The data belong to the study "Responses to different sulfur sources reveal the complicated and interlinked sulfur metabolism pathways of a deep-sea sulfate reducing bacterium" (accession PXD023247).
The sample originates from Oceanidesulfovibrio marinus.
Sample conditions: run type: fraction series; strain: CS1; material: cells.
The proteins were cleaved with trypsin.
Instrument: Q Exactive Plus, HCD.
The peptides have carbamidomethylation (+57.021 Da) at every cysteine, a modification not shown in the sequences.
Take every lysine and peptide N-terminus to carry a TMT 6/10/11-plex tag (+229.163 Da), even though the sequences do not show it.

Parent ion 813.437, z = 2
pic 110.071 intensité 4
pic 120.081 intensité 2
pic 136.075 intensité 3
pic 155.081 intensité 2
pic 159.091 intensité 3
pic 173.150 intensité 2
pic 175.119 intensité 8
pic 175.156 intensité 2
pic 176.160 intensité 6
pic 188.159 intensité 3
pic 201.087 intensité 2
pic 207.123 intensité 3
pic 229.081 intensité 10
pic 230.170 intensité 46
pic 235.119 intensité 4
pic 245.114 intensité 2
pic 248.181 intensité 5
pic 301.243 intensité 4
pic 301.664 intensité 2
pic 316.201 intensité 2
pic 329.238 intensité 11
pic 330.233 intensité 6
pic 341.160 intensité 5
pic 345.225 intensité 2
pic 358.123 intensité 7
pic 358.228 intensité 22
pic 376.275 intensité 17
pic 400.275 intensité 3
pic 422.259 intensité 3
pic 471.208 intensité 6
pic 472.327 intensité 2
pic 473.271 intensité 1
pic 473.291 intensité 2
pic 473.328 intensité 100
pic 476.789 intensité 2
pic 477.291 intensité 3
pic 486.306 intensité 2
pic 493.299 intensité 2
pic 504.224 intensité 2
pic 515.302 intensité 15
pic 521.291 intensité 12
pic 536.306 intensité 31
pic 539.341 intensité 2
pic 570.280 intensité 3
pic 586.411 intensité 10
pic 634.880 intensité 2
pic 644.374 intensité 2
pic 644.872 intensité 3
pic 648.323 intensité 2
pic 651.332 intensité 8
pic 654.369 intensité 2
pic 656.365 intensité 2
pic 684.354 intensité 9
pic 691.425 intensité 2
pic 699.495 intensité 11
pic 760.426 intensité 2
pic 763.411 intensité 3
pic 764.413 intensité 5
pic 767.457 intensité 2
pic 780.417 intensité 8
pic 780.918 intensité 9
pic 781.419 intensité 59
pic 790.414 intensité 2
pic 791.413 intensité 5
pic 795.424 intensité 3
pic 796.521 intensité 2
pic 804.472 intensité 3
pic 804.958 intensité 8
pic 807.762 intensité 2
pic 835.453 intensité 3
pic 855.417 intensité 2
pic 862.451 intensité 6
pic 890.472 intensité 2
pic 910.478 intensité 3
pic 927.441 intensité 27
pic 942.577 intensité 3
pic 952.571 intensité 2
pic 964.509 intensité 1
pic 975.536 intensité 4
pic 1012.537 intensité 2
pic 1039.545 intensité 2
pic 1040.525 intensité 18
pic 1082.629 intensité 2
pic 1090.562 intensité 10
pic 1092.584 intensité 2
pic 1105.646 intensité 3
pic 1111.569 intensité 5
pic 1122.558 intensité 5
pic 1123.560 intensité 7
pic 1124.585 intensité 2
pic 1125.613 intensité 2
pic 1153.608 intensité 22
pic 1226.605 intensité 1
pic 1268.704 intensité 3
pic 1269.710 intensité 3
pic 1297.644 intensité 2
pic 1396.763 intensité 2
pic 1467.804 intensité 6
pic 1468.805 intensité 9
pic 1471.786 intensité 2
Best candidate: VADFEALN(+0.98)CK
Conf.: confident, 99%
Modified residues: deamidation on N8
Elemental formula: C66[13C]8H118N14[15N]2O22S
Calculated monoisotopic mass: 1624.8536 Da
Share of listed intensity explained: 25%
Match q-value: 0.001
Source protein: Peroxiredoxin (DQK91_00535, A0A6P1ZPG7)
Species: Oceanidesulfovibrio marinus
Order not shown by the fragments: F4-E5
Annotated peaks: 230.17 (tag ion); 536.31 (y2); 376.28 (y1); 515.30 (b3); 329.24 (b1); 1090.56 (b8); 651.33 (y3); 862.45 (b6); 791.41 (b5); 1111.57 (y7); 764.41 (y4); 301.24 (a1); 975.54 (b7); 400.28 (b2); 835.45 (y5); 120.08 (Imm-F)